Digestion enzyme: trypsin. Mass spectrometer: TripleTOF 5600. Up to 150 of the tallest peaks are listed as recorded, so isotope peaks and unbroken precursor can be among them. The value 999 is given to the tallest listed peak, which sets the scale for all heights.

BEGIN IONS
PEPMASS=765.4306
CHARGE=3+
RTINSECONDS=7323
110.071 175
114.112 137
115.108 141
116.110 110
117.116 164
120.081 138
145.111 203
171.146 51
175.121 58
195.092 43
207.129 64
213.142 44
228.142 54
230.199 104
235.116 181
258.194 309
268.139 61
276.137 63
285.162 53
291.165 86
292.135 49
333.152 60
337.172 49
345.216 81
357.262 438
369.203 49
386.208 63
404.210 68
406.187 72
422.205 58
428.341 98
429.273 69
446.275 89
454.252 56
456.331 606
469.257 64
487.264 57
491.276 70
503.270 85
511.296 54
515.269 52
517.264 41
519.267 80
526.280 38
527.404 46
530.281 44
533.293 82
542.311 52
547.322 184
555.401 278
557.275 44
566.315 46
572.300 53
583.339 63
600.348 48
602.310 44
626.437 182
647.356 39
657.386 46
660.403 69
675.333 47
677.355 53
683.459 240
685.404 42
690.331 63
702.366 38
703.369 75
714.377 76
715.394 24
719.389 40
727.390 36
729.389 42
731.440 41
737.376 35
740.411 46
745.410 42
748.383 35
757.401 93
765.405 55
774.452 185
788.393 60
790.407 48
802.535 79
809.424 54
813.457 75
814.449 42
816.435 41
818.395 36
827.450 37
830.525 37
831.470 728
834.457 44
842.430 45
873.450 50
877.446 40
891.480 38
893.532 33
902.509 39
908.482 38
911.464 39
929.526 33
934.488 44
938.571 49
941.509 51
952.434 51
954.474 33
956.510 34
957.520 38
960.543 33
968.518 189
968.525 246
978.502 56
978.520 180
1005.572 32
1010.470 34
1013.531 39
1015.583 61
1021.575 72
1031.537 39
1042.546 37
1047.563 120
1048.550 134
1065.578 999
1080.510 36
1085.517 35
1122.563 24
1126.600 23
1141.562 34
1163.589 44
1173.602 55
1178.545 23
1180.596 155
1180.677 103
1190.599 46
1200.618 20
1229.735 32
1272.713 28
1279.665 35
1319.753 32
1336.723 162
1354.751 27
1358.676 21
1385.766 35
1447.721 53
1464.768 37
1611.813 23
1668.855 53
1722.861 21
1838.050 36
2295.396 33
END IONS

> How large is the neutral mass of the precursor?
Neutral mass: 2293.270 Da; formula: (m/z − 1.00728) × 3.

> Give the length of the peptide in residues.
The peptide has 21 residues.

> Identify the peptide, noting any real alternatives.
[iTRAQ4plex]-IVVVAGFQGVDPHGNITTLGR, 0.99

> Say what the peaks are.
175.121: y1+, 446.275: y4+, 547.322: y5+, 660.403: y6+, 774.452: y7+, 831.470: y8+, 968.525: y9+, 1065.578: y10+, 533.293: y10++, 1180.596: y11+, 1279.665: y12+, 1336.723: y13+, 1464.768: y14+, 1611.813: y15+, 1668.855: y16+, 258.194: b1+, 357.262: b2+, 456.331: b3+, 555.401: b4+, 626.437: b5+, 683.459: b6+, 830.525: b7+, 813.457: y8-H2O+, 814.449: y8-NH3+, 1047.563: y10-H2O+, 1048.550: y10-NH3+, 1163.589: y11-NH3+, 1447.721: y14-NH3+, 1722.861: y17-NH3+, 911.464: y18-NH3++, 809.424: b15-NH3++, 230.199: a1+, 428.341: a3+, 527.404: a4+, 802.535: a7+, 276.137: int FQ, 406.187: int PHGN, 429.273: int ITTL, 519.267: int PHGNI, 110.071: imm(H), 120.081: imm(F), 145.111: cleaved tag, 114.112: reporter ion, 115.108: reporter ion, 116.110: reporter ion, 117.116: reporter ion

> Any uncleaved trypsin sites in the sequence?
Count: 0.

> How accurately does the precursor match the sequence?
m/z calculated: 765.4294. Resulting error: +1.5 ppm.